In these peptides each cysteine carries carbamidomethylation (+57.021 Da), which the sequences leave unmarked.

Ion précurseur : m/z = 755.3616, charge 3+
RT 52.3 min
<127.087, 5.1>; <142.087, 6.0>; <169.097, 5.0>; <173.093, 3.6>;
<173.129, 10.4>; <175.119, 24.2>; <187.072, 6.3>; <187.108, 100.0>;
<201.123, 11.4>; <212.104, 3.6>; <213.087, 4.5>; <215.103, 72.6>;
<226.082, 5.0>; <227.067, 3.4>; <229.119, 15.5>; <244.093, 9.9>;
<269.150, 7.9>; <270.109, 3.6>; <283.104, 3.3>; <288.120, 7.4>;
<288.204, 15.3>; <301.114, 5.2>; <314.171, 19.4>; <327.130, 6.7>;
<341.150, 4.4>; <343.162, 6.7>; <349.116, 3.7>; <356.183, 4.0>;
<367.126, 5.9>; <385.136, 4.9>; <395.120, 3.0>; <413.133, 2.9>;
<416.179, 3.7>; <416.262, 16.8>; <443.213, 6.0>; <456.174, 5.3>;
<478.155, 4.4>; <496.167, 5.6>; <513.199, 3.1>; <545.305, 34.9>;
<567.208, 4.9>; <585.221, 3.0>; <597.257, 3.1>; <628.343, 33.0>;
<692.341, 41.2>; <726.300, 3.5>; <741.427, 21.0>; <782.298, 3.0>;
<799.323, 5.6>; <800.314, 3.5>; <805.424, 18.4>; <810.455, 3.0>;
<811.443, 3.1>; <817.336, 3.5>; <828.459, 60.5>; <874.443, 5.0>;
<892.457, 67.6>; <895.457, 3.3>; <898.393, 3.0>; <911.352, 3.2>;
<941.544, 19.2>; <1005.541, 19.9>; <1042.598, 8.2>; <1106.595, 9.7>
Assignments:
mz,ion
175.119,y1
288.204,y2
416.262,y3
545.305,y4
692.341,y5
805.424,y6
892.457,y7
1005.541,y8
1106.595,y9
215.103,b2
314.171,b3
443.213,b4
628.343,y5-CH4SO
741.427,y6-CH4SO
828.459,y7-CH4SO
874.443,y7-H2O
941.544,y8-CH4SO
597.257,b6-NH3
726.300,b7-NH3
187.108,a2
173.093,int(TA)
173.129,int(LS-CO)
187.072,int(GE)
201.123,int(LS)
226.082,int(EN-H2O)
229.119,int(VE)
244.093,int(EN)
270.109,int(GET-H2O)
283.104,int(ENG-H2O)
288.120,int(GET)
301.114,int(ENG)
343.162,int(VEN)
416.179,int(TADQ)
Assignment: DVVENGETADQTLSLM(ox)EQLR
Confidence in the match: almost certain
Mods: oxidation on M16; Source protein: Glutamine--tRNA ligase (QARS1, P47897); Location: 206-225; Species: Homo sapiens; Precursor neutral mass: 2263.063 Da; Order not shown by the fragments: D1-V2, N5-Q11

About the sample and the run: The sample was taken from Homo sapiens. The proteins had been digested by trypsin. Dissociation method: HCD.